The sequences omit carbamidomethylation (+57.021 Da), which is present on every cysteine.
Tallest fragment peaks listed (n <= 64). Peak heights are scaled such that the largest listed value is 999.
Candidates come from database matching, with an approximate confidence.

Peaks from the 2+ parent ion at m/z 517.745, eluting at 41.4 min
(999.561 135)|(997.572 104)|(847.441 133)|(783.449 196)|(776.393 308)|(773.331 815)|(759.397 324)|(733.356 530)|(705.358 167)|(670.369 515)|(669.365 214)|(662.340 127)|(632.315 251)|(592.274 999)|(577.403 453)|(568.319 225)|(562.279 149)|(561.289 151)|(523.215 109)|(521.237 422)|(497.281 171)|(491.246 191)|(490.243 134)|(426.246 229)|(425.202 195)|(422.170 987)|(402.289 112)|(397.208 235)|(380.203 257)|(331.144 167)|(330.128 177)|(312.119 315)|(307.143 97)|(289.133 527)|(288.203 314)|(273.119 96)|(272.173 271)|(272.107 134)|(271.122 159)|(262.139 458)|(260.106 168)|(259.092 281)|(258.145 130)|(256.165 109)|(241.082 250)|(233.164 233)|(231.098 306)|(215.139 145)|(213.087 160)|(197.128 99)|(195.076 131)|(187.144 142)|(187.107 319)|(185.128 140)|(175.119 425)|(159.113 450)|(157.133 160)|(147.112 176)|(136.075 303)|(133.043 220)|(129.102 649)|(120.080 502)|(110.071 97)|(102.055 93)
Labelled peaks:
262.139  y2 +KD
422.170  y3 +C
521.237  y4 +V
592.274  y5 +A
705.358  y6 +L
776.393  y7 +A
259.092  b2 +EE
330.128  b3 +A
241.082  b2-H2O
312.119  b3-H2O
425.202  b4-H2O
102.055  a1
231.098  a2
256.165  int. ALA
331.144  int. AVC
133.043  Imm-C(cam)
Peptide: EEALAVCKD (almost certain, 99%)
Explained intensity: 32%; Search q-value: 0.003; Protein: Malate dehydrogenase (g.25385, A0A1B6GDQ8); Order taken from the database: K8-D9

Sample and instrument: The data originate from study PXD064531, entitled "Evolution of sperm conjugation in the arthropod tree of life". The sample: organism: Cuerna striata; material: spermatostyles (pooled from several males); extract: SDS-PAGE gel slice, in-gel tryptic digest; fraction: gel slice 4. Digestion was done with trypsin. Instrument used: Orbitrap Fusion Lumos.